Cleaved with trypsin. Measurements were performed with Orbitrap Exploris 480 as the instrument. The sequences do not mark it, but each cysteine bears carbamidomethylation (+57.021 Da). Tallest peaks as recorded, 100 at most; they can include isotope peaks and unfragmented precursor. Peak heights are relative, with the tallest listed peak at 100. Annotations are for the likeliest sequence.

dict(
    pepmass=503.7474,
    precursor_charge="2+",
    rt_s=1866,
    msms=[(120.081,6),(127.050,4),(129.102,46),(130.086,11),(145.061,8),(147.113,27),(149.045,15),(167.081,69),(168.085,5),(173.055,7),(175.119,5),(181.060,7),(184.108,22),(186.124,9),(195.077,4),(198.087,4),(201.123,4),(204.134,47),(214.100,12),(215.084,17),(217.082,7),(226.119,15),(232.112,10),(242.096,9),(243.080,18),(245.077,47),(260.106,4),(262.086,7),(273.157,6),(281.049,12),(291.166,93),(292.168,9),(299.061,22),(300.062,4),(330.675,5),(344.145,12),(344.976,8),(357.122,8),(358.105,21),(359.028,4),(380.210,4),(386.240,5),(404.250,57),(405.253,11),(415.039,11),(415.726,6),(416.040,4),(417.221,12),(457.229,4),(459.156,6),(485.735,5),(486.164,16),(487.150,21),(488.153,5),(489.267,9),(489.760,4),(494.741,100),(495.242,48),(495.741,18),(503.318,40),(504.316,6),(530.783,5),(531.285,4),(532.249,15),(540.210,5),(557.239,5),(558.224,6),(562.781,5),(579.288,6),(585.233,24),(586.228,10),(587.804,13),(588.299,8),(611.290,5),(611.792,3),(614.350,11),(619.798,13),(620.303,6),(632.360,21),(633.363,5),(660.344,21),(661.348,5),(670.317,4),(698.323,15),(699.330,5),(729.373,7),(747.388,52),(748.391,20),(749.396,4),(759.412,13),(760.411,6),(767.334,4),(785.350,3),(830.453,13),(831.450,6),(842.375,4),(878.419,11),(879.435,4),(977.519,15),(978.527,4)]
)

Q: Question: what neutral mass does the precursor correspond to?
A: 1005.480 Da, from (m/z − 1.00728) × 2.

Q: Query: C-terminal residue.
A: Lysine, symbol K.

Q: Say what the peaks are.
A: 147.113 -> y1 +K; 204.134 -> y2 +G; 291.166 -> y3 +S; 404.250 -> y4 +L; 632.360 -> y6 +EV; 747.388 -> y7 +D; 260.106 -> b2 +QM; 129.102 -> y1-H2O; 130.086 -> y1-NH3; 186.124 -> y2-H2O; 273.157 -> y3-H2O; 386.240 -> y4-H2O; 614.350 -> y6-H2O; 729.373 -> y7-H2O; 242.096 -> b2-H2O; 243.080 -> b2-NH3; 357.122 -> b3-H2O; 358.105 -> b3-NH3; 486.164 -> b4-H2O; 487.150 -> b4-NH3; 585.233 -> b5-H2O; 698.323 -> b6-H2O; 785.350 -> b7-H2O; 842.375 -> b8-H2O; 232.112 -> a2; 494.741 -> prec-H2O^2; 127.050 -> internal SG-H2O; 145.061 -> internal SG; 201.123 -> internal LS; 217.082 -> internal DE-CO; 245.077 -> internal DE; 344.145 -> internal DEV; 457.229 -> internal DEVL; 292.168 -> y3 13C; 405.253 -> y4 13C; 488.153 -> b4-NH3 13C; 495.242 -> prec-H2O^2 13C; 495.741 -> prec-H2O^2 13C2; 633.363 -> y6 13C; 699.330 -> b6-H2O 13C; 748.391 -> y7 13C; 749.396 -> y7 13C2

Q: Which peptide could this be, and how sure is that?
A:
- QMDEVLSGK (99%)

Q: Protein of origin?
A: Sex hormone-binding globulin (shbg, Q5MNV9), residues 158 to 166.

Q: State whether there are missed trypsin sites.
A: Count: 0.